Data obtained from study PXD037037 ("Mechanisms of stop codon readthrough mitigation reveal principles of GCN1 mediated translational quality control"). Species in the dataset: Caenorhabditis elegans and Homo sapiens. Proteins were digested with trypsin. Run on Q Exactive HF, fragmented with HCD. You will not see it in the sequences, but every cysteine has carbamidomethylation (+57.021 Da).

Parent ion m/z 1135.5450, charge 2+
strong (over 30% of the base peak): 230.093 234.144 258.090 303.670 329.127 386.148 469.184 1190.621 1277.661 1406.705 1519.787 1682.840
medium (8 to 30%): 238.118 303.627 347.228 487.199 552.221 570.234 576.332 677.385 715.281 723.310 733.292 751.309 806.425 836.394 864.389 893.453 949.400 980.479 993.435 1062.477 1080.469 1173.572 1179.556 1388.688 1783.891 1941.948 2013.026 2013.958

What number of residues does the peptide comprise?
21 residues in total.

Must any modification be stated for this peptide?
No, nothing to report.

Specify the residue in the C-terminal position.
K (lysine).

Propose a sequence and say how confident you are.
PCAGTTYLESPLSSETTQLSK
Probability: 99%

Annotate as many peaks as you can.
1190.62 y11; 258.09 b2; 1277.66 y12; 329.13 b3; 1406.71 y13; 1519.79 y14; 469.18 b5-H2O; 1682.84 y15; 230.09 a2; 386.15 b4; 234.14 y2; 980.48 y9; 570.23 b6-H2O; 487.20 b5; 677.39 y6; 733.29 b7-H2O; 1783.89 y16; 893.45 y8; 993.44 b9; 723.31 a7; 347.23 y3; 806.43 y7; 576.33 y5; 1941.95 y18; 1388.69 y13-H2O; 1080.47 b10; 751.31 b7; 2013.03 y19; 864.39 b8; 836.39 a8

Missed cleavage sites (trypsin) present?
No, none.

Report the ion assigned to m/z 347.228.
At m/z 347.228: y3, corresponding to the last 3 residues (LSK), charge 1+.

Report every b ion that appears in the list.
b2, b3, b4, b5, b7, b8, b9 and b10.